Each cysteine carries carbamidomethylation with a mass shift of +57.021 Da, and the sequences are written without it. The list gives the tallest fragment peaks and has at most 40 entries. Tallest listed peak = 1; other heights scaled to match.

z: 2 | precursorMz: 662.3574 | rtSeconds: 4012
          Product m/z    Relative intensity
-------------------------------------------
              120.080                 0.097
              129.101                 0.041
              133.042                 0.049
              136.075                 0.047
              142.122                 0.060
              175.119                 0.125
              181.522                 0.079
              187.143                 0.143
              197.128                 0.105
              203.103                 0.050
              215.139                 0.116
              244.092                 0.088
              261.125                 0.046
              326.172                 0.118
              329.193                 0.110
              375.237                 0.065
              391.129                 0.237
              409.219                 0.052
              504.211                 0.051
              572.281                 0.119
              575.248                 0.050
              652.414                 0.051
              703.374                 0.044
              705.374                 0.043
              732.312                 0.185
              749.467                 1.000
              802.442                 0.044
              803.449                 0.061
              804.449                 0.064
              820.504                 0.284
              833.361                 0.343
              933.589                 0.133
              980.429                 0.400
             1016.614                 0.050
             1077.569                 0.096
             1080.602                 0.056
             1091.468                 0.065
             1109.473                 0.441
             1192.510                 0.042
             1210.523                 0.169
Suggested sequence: NEM[Oxidation]LAPPLLPGR
Confidence: 0.99
Mods: oxidation on M3 | Elemental formula: C58H98N16O17S | Protein: Uncharacterized protein (TGME49_313270, S8G2W7) | Position in protein: 2599-2610 | Taxon: Toxoplasma gondii
Annotated peaks:
175.119,y1
244.092,b2
261.125,int M[Oxidation]L
329.193,y3
375.237,y7(2+)
391.129,b3
504.211,b4
575.248,b5
652.414,y6
749.467,y7
820.504,y8
933.589,y9

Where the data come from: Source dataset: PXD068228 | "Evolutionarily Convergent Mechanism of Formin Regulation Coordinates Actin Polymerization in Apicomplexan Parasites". The sample derives from Toxoplasma gondii ME49. Conditions of this sample: strain: ME49; extract: in-gel tryptic digest. The sample was digested using trypsin. The peptides were measured on Orbitrap Eclipse.